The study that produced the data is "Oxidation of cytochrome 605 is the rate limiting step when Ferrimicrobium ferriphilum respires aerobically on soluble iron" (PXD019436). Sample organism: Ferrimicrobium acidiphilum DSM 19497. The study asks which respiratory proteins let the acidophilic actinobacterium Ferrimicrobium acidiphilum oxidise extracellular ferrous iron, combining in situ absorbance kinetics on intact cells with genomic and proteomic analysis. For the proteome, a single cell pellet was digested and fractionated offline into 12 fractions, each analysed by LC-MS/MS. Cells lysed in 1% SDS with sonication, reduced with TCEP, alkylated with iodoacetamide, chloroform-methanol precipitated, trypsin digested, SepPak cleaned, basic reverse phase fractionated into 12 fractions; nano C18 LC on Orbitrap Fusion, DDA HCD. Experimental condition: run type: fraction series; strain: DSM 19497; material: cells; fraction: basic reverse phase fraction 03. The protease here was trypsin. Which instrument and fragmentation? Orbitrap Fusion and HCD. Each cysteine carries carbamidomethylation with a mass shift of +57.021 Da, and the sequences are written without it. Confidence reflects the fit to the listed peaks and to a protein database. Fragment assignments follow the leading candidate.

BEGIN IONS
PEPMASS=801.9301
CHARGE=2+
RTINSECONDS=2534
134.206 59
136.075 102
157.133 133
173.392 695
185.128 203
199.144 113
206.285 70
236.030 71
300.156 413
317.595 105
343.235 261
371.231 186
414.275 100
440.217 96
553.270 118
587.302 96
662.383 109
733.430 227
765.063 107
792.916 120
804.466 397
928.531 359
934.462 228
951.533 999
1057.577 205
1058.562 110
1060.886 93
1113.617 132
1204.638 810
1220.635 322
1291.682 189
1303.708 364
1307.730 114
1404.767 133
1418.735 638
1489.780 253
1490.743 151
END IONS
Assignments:
ion	m/z
a2	157.133
b2	185.128
b3	300.156
y3	343.235
y4	414.275
b6	553.270
y6	662.383
y7	733.430
precursor-H2O^2+	792.916
y8	804.466
y9	951.533
y12	1204.638
y13	1303.708
y14	1418.735
y15	1489.780
Possible sequences:
1. IADVN(-nh3)GVFAATFAPVK 70%
Observed mass: 1601.846 Da